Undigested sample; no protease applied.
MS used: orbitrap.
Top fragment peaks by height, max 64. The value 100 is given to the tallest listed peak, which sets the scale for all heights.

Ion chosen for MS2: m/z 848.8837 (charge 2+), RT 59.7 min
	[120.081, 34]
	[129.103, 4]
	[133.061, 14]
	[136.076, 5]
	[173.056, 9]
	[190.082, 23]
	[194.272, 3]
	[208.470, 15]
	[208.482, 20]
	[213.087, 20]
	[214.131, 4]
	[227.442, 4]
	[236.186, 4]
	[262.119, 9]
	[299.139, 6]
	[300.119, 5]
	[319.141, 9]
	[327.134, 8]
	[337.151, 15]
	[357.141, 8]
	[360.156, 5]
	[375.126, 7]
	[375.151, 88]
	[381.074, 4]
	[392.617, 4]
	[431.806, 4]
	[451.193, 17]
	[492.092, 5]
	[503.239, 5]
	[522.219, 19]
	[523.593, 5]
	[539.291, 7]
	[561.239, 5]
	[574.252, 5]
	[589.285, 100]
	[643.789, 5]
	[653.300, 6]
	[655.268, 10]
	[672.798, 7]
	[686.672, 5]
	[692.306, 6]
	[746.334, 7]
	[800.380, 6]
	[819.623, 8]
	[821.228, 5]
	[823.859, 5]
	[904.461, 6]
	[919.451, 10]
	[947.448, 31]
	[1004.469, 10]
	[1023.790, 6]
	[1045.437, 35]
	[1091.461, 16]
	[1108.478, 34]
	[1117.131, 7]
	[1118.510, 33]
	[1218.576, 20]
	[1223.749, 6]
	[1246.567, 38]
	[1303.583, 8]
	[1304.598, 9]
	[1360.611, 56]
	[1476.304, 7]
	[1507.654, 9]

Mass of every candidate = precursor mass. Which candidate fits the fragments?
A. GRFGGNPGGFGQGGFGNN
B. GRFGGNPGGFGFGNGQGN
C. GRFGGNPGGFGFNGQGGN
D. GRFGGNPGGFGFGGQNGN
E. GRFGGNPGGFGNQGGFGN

Answer E: GRFGGNPGGFGNQGGFGN.

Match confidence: 99%
Peak labels: 120.081 Imm-F | 133.061 y1+ | 173.056 y2-NH3+ | 190.082 y2+ | 214.131 b2+ | 262.119 int FGG | 319.141 y3-H2O+ | 337.151 y3+ | 451.193 y5+ | 589.285 b6+ | 643.789 b14-NH3++ | 800.380 b9+ | 919.451 a10+ | 947.448 b10+ | 1004.469 b11+ | 1091.461 y12-NH3+ | 1108.478 y12+ | 1118.510 b12+ | 1218.576 a13+ | 1246.567 b13+ | 1303.583 b14+ | 1304.598 b14+ iso1 | 1360.611 b15+